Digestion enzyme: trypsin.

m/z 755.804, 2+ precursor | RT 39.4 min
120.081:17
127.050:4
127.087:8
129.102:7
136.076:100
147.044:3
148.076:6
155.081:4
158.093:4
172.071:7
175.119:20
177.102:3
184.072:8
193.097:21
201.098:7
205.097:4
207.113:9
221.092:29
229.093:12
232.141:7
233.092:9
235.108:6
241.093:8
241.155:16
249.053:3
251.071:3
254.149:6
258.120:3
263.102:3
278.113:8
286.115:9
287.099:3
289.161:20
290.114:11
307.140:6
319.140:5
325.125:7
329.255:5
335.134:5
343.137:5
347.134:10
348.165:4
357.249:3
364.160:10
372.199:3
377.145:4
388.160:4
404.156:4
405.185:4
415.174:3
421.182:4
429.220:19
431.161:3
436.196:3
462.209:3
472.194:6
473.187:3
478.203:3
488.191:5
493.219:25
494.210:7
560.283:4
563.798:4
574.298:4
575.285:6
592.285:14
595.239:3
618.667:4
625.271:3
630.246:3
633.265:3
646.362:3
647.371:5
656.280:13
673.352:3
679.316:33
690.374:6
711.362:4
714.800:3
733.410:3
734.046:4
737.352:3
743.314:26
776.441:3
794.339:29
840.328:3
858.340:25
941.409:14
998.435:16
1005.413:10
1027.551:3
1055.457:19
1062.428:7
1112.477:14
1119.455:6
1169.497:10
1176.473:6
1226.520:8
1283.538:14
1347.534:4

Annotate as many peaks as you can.
175.12 [y1 +R]; 232.14 [y2 +G]; 289.16 [y3 +G]; 436.20 [y4 +M[Oxidation]]; 493.22 [y5 +G]; 656.28 [y6 +Y]; 743.31 [y7 +S]; 858.34 [y8 +D]; 1005.41 [y9 +F]; 1062.43 [y10 +G]; 1119.46 [y11 +G]; 1176.47 [y12 +G]; 1347.53 [y15 +GGG]; 221.09 [b2 +YG]; 278.11 [b3 +G]; 335.13 [b4 +G]; 158.09 [y1-17]; 372.20 [y4-64]; 429.22 [y5-64]; 592.29 [y6-64]; 679.32 [y7-64]; 794.34 [y8-64]; 840.33 [y8-18]; 941.41 [y9-64]; 998.44 [y10-64]; 1055.46 [y11-64]; 1112.48 [y12-64]; 1169.50 [y13-64]; 1226.52 [y14-64]; 1283.54 [y15-64]; 488.19 [b7-18]; 193.10 [a2]; 307.14 [a4]; 172.07 [GGG internal]; 177.10 [GF-28 internal]; 205.10 [GF internal]; 229.09 [GGGG internal]; 235.11 [FD-28 internal]; 263.10 [FD internal]; 319.14 [GGGF internal]; 377.15 [GGFD internal]; 120.08 [Imm-F]; 136.08 [Imm-Y]

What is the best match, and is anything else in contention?
YGGGGGGFDSYGM[Oxidation]GGR
How sure: secure

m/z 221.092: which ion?
At m/z 221.092 the ion is b2, which denotes the first 2 residues (YG), charge 1+.

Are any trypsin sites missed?
None.

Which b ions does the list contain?
b2, b3 and b4.

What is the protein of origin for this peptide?
RNA helicase (PTSG_11191, F2USP3, Salpingoeca rosetta), residues 59 to 74.